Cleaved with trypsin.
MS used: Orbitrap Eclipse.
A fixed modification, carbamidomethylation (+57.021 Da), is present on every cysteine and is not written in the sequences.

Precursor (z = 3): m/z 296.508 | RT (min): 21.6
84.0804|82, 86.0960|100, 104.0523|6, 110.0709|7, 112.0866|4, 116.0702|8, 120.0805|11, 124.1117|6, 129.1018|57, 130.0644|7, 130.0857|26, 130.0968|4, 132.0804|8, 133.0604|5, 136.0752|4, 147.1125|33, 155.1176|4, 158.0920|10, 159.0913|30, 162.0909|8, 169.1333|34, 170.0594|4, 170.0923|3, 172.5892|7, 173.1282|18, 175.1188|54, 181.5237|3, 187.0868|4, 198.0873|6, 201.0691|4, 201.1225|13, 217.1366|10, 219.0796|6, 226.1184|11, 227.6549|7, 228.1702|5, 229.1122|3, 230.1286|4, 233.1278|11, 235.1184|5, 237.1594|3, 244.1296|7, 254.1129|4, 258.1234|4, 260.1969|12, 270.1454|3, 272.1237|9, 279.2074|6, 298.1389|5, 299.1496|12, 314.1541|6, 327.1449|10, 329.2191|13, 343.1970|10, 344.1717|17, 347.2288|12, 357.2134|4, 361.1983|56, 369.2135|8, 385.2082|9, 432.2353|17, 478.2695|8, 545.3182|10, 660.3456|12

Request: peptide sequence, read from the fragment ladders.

The precursor ion (m/z 296.508, charge 3+) has a neutral mass of 886.502 Da.

From the C-terminus, the y series, with water plus one proton (19.018) as its origin:
y1 175.1188: +156.1010 = R
y2 361.1983: +186.0795 = W
y3 432.2353: +71.0370 = A
y4 545.3182: +113.0829 = L/I
y5 660.3456: +115.0274 = D
The whole peptide (MH+) lies 227.16 above the last y ion, matching possibly K + V

The b ladder begins at 1.007 (a proton) and is read from the N-terminus:
b2 228.1702: +227.1629 = possibly K + V
b3 343.1970: +115.0268 = D

Putting the steps together: {227.1629}DLAWR. This is not a full sequence. Each L may be isoleucine.

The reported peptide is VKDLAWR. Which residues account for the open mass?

227.1629: VK, 227.163 by calculation
Calculated mass 886.502 Da; observed 886.502 Da.

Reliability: high
Peak assignments: {"175.1188": "y(1)+", "361.1983": "y(2)+", "432.2353": "y(3)+", "545.3182": "y(4)+", "660.3456": "y(5)+", "228.1702": "b(2)+", "343.1970": "b(3)+", "158.0920": "y(1)-NH3+", "344.1717": "y(2)-NH3+", "172.5892": "y(2)-NH3++", "357.2134": "int. KDL", "84.0804": "immonium K-NH3", "86.0960": "immonium L/I", "112.0866": "immonium R-NH3", "159.0913": "immonium W"}